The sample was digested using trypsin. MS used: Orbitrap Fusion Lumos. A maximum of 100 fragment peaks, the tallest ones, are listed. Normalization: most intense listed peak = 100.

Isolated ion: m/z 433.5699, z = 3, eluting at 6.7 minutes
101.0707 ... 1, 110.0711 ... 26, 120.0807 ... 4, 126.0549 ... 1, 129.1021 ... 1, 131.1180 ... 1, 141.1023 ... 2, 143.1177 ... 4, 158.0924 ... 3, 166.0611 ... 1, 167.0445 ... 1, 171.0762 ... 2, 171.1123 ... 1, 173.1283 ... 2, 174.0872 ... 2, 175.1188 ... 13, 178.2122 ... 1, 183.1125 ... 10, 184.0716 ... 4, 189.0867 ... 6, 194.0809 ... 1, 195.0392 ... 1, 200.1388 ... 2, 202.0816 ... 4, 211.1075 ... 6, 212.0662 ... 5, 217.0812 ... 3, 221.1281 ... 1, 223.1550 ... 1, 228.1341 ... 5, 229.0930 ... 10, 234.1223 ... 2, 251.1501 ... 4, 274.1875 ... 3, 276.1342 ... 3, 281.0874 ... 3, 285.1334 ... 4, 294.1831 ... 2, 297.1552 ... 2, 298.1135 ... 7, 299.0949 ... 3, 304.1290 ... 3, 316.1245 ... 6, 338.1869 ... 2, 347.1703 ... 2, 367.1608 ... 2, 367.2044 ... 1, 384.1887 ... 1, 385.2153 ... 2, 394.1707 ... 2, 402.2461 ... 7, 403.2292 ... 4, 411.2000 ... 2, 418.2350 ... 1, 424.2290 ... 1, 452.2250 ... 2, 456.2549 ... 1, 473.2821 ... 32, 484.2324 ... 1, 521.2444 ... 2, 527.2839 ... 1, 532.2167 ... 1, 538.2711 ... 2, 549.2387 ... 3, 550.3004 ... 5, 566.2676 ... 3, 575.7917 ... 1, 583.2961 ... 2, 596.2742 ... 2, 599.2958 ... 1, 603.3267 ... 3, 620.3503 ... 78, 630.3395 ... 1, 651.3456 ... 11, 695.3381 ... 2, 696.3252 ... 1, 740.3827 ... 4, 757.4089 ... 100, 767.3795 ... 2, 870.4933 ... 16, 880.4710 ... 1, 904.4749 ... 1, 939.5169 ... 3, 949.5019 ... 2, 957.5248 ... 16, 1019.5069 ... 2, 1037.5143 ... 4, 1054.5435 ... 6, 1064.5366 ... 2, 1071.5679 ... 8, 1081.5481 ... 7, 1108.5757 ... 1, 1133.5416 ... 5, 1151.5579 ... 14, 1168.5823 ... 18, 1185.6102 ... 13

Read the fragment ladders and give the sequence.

With m/z 433.5699 and charge 3+, the precursor has a neutral mass of 1297.688 Da.

For the y series, read from the C-terminus and start from water plus a proton (19.018):
y1 175.1188: +156.1010 = R
y2 274.1875: +99.0687 = V
y3 402.2461: +128.0586 = Q
y4 473.2821: +71.0360 = A
y5 620.3503: +147.0682 = F
y6 757.4089: +137.0586 = H
y7 870.4933: +113.0844 = L/I
y8 957.5248: +87.0315 = S
y9 1071.5679: +114.0431 = N
y10 1185.6102: +114.0423 = N
Last y ion to MH+: 113.08 = L/I

Match: LNNSLHFAQVR, calculated mass 1297.689 Da. The mass differences alone cannot distinguish L from I.

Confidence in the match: 0.99
Interpreted peaks:
y1: 175.1188
y2: 274.1875
y3: 402.2461
y4: 473.2821
y5: 620.3503
y6: 757.4089
y7: 870.4933
y8: 957.5248
y9: 1071.5679
y10: 1185.6102
b2: 228.1341
y1-NH3: 158.0924
y3-NH3: 385.2153
y4-NH3: 456.2549
y5-NH3: 603.3267
y6-NH3: 740.3827
y8-H2O: 939.5169
y9-NH3: 1054.5435
y9-H2O++: 527.2839
y10-NH3: 1168.5823
b2-NH3: 211.1075
b4-H2O: 411.2000
a2: 200.1388
int. NS-CO: 174.0872
int. NS-H2O: 184.0716
int. NS: 202.0816
int. LH-CO: 223.1550
int. NN: 229.0930
int. LH: 251.1501
int. HF: 285.1334
int. NNS-H2O: 298.1135
int. NNS: 316.1245
int. FAQ: 347.1703
int. NSLH: 452.2250
int. HFAQ: 484.2324
imm. Q: 101.0707
imm. H: 110.0711
imm. F: 120.0807